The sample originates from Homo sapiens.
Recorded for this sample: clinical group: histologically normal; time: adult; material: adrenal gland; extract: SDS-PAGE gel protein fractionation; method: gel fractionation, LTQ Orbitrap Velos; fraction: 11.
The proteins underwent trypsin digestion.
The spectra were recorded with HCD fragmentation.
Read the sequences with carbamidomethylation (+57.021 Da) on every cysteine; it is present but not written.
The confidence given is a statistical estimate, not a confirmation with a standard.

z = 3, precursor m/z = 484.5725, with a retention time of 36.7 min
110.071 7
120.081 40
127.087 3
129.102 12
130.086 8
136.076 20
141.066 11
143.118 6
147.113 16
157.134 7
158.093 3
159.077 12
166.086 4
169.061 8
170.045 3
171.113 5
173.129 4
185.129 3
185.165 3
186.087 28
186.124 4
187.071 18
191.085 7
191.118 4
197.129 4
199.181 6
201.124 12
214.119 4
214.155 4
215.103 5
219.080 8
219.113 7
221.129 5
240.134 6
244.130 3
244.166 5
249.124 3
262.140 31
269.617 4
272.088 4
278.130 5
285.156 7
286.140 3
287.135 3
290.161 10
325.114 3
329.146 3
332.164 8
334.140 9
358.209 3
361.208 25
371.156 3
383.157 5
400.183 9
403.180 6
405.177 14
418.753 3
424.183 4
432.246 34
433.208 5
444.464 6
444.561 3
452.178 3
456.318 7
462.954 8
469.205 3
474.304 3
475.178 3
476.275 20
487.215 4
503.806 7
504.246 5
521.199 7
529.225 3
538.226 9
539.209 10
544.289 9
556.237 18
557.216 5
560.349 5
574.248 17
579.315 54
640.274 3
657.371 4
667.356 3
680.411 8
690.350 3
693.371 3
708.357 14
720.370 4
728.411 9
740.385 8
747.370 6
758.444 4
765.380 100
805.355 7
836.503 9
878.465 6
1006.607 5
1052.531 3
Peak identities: immonium F = 120.081; y1-H2O = 129.102; y1-NH3 = 130.086; internal-IG-CO = 143.118; y1 = 147.113; a2 = 158.093; internal-GE-CO = 159.077; b2-NH3 = 169.061; internal-IG = 171.113; internal-SI-CO = 173.129; b2 = 186.087; internal-NV-CO = 186.124; internal-GE = 187.071; internal-FA-CO = 191.118; internal-SI = 201.124; internal-NV = 214.119; internal-VD = 215.103; internal-FA = 219.113; y2-H2O = 244.130; y2 = 262.140; b3 = 285.156; internal-AVD = 286.140; y5++ = 290.161; internal-NVD = 329.146; internal-GEF = 334.140; y3 = 361.208; b4-NH3 = 383.157; b4 = 400.183; internal-DSSI = 403.180; internal-GEFA = 405.177; y4 = 432.246; internal-FAVD = 433.208; b5-H2O = 469.205; b5 = 487.215; b6-H2O = 556.237; b6-NH3 = 557.216; b6 = 574.248; y5 = 579.315; y6-H2O = 690.350; y6 = 708.357; y7-H2O = 747.370; y7 = 765.380; y8 = 878.465; y10 = 1052.531
Peptide: ANVDSSIGEFAVDK
Certainty: very high, 99%
Modifications: none
Chemical formula: C62H98N16O24
Calculated monoisotopic mass: 1450.6940 Da
Intensity explained: 65%
Protein: Steroid 17-alpha-hydroxylase/17,20 lyase (CYP17A1, P05093)
Position in protein: 375-388
Measured neutral mass: 1450.696 Da
Order not fixed by the main ion series: A1-N2